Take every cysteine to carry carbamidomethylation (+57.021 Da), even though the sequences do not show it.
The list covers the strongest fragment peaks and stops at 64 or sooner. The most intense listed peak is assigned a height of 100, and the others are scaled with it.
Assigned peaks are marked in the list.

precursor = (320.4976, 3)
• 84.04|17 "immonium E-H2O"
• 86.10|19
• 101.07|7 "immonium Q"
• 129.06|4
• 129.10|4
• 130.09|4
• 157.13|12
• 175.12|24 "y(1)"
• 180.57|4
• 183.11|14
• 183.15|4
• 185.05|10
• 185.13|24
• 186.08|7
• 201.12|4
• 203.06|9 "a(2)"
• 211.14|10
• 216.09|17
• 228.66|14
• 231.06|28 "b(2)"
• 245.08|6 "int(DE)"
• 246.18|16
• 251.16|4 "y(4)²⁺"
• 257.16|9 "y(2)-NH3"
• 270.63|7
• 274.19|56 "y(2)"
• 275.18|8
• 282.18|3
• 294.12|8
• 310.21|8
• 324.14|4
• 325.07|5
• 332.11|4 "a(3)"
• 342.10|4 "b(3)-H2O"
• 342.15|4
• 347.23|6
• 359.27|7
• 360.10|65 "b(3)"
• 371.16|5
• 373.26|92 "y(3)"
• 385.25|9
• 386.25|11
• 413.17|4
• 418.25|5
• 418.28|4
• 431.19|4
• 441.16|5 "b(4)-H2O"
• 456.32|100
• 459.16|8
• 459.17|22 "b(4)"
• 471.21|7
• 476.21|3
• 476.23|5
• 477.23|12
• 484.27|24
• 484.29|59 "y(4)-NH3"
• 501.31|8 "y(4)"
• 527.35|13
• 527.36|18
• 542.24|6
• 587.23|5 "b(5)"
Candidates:
* DDEVQVVR, probability 0.99
Modified residues: none; Elemental formula: C39H66N12O16; Monoisotopic mass: 958.4720 Da; Mass error: -1.0 ppm; Bonds covered: 6 of 7; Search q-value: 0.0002; Neutral mass: 958.471 Da; Residues the ladder does not order: none

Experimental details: The sample was taken from Homo sapiens. Recorded for this sample: material: induced pluripotent stem cells; strain: 32R1-P32. The enzyme used for digestion was trypsin. Measurements were performed with TripleTOF 5600 as the instrument.